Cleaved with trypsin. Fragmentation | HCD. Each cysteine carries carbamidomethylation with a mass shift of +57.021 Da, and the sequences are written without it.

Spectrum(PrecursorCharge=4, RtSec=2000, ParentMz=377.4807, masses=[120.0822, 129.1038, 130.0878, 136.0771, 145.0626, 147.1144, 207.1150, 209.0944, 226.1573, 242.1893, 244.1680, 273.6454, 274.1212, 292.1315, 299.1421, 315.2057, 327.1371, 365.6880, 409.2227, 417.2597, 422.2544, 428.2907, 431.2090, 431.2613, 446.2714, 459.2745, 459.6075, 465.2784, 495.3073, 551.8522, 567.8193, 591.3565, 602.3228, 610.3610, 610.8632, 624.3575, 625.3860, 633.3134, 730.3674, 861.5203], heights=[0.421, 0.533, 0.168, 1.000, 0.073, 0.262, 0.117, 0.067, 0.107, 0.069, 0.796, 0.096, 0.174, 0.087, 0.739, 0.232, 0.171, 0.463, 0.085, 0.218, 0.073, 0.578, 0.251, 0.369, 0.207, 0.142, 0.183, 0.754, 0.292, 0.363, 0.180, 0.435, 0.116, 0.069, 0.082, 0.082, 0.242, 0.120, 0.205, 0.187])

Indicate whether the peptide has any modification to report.
The answer is no.

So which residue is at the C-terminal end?
Lysine [K].

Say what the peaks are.
147.1144	y1
861.5203	y7
431.2613	y7^2
495.3073	y8^2
551.8522	y9^2
625.3860	y10^2
417.2597	y10^3
446.2714	y11^3
465.2784	y12^3
624.3575	b11^2
129.1038	y1-H2O
130.0878	y1-NH3
242.1893	y2-H2O
274.1212	int GSF-H2O
292.1315	int GSF
602.3228	int PRPHN
120.0822	F immonium

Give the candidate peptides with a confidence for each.
IGSFLKPRPHNIK
Probability correct: 99%
Close rivals: -

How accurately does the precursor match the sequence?
Referenced to the computed m/z of 377.4780, the error is +7.0 ppm.